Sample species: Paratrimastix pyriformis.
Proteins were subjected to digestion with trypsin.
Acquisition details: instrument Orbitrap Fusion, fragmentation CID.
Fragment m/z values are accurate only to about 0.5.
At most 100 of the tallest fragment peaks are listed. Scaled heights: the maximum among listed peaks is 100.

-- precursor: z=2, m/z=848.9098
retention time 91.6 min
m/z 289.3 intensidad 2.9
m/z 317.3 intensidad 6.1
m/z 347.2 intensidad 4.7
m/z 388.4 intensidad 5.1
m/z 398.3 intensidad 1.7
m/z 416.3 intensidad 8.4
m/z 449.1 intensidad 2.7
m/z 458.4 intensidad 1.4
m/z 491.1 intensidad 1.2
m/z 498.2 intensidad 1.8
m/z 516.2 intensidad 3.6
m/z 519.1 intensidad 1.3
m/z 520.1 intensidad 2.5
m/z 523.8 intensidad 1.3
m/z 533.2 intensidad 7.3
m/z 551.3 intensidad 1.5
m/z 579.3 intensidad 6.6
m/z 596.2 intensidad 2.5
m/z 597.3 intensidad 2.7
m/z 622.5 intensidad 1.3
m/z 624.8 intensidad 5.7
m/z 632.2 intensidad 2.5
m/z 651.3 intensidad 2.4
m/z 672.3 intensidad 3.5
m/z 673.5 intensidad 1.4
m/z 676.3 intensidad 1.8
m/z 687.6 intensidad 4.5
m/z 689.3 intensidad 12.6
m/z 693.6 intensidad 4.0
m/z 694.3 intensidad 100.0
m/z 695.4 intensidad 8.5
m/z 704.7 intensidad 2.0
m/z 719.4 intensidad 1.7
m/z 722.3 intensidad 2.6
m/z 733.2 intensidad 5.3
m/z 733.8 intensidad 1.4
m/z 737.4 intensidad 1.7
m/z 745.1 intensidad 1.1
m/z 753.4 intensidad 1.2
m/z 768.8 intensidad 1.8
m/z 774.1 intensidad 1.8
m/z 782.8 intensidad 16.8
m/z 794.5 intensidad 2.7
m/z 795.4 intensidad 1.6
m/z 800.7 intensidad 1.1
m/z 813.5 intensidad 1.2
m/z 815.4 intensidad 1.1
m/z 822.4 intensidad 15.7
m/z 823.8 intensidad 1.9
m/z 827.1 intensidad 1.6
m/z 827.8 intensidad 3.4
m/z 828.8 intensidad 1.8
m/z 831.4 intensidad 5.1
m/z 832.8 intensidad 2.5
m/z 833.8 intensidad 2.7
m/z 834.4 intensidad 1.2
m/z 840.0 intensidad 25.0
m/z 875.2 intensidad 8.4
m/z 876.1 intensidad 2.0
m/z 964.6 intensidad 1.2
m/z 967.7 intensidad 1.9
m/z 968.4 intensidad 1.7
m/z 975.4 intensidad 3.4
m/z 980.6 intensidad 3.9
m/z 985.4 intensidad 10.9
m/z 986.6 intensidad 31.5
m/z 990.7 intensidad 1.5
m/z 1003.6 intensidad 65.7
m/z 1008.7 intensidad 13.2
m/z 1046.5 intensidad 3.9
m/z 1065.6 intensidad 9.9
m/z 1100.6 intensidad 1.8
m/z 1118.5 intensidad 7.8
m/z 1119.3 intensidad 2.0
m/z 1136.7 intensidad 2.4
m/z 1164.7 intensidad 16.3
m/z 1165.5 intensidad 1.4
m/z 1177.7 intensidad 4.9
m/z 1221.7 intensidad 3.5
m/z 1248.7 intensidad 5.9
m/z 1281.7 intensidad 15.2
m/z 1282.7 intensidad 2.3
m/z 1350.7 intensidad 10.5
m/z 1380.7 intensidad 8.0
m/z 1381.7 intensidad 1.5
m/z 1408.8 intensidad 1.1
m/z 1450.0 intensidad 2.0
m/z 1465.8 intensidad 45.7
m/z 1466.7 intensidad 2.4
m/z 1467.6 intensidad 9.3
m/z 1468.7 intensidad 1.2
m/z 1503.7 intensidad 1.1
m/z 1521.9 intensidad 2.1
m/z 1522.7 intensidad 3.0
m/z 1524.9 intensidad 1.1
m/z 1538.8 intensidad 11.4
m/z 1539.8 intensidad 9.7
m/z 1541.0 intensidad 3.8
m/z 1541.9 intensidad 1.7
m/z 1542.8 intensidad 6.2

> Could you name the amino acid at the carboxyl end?
R, that is, arginine.

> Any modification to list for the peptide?
Yes, it has a TMT 6/10/11-plex tag on the N-terminus.

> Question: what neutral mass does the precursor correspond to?
1695.805 Da [(m/z − 1.00728) × 2].

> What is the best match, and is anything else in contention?
1. (tmt)-SVYDQWGVGEDGR - confident

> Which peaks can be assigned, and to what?
694.3 b4, 1003.6 y9, 1465.8 b11, 986.6 y9-NH3, 840.0 p-H2O++, 1164.7 b8, 822.4 b5, 1281.7 y11, 1008.7 b6, 689.3 y7, 985.4 y9-H2O, 1350.7 b10, 1065.6 b7, 695.4 b4 isotope, 875.2 y8, 416.3 b2, 1380.7 y12, 1118.5 y10, 533.2 y5, 579.3 b3, 317.3 b1, 388.4 a2, 347.2 y3, 980.6 a6, 516.2 y5-NH3, 672.3 y7-NH3, 1221.7 b9, 1522.7 b12, 289.3 a1, 794.5 a5, 1466.7 b11 isotope, 1136.7 a8, 1282.7 y11 isotope, 876.1 y8 isotope, 1381.7 y12 isotope, 1165.5 b8 isotope, 673.5 y7-NH3 isotope